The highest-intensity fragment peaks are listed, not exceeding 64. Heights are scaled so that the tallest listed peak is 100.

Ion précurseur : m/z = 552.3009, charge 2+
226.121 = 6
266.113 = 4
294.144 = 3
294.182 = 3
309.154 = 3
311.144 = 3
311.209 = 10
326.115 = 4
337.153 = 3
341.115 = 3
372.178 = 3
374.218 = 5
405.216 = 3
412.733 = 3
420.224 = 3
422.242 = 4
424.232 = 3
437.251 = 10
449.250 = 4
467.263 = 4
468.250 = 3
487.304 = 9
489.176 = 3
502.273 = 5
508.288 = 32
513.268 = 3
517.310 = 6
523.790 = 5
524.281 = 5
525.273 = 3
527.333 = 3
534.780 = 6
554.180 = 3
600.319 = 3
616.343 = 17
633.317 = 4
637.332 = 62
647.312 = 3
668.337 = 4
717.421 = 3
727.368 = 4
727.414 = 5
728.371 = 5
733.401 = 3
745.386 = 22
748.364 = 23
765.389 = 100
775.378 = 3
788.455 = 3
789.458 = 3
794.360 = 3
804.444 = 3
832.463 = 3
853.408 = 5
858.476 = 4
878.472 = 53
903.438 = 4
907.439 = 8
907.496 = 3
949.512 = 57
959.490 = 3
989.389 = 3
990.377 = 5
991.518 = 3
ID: GPALQEAYVR
How sure: confident, 99%
Elemental formula: C49H78N14O15
Theoretical neutral mass: 1102.5771 Da
Error: +9.2 ppm
Backbone bonds with an ion: 7 of 9
From protein: Drebrin-like protein (DBNL, Q9UJU6)
Residues: 9-18
Protein's organism: Homo sapiens
Specificity: one end was not made by the enzyme
Fragment ions:
226.121 = 6 <b3>
266.113 = 4 <unknown>
294.144 = 3 <unknown>
294.182 = 3 <unknown>
309.154 = 3 <unknown>
311.144 = 3 <unknown>
311.209 = 10 <unknown>
326.115 = 4 <unknown>
337.153 = 3 <unknown>
341.115 = 3 <unknown>
372.178 = 3 <unknown>
374.218 = 5 <unknown>
405.216 = 3 <unknown>
412.733 = 3 <unknown>
420.224 = 3 <y3-NH3>
422.242 = 4 <unknown>
424.232 = 3 <unknown>
437.251 = 10 <y3>
449.250 = 4 <b5-H2O>
467.263 = 4 <b5>
468.250 = 3 <unknown>
487.304 = 9 <unknown>
489.176 = 3 <unknown>
502.273 = 5 <unknown>
508.288 = 32 <y4>
513.268 = 3 <unknown>
517.310 = 6 <unknown>
523.790 = 5 <y9++>
524.281 = 5 <unknown>
525.273 = 3 <unknown>
527.333 = 3 <unknown>
534.780 = 6 <unknown>
554.180 = 3 <unknown>
600.319 = 3 <unknown>
616.343 = 17 <unknown>
633.317 = 4 <unknown>
637.332 = 62 <y5>
647.312 = 3 <unknown>
668.337 = 4 <unknown>
717.421 = 3 <unknown>
727.368 = 4 <unknown>
727.414 = 5 <unknown>
728.371 = 5 <unknown>
733.401 = 3 <unknown>
745.386 = 22 <unknown>
748.364 = 23 <y6-NH3>
765.389 = 100 <y6>
775.378 = 3 <unknown>
788.455 = 3 <unknown>
789.458 = 3 <unknown>
794.360 = 3 <unknown>
804.444 = 3 <unknown>
832.463 = 3 <unknown>
853.408 = 5 <unknown>
858.476 = 4 <unknown>
878.472 = 53 <y7>
903.438 = 4 <unknown>
907.439 = 8 <unknown>
907.496 = 3 <unknown>
949.512 = 57 <y8>
959.490 = 3 <unknown>
989.389 = 3 <unknown>
990.377 = 5 <unknown>
991.518 = 3 <unknown>

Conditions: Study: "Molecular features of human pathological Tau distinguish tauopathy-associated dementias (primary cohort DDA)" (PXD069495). The biological material was derived from Homo sapiens. Recorded for this sample: material: cerebral cortex; clinical group: Alzheimer disease; extract: sarkosyl-insoluble fraction. The peptides result from digestion with trypsin. Spectra were acquired on timsTOF Pro.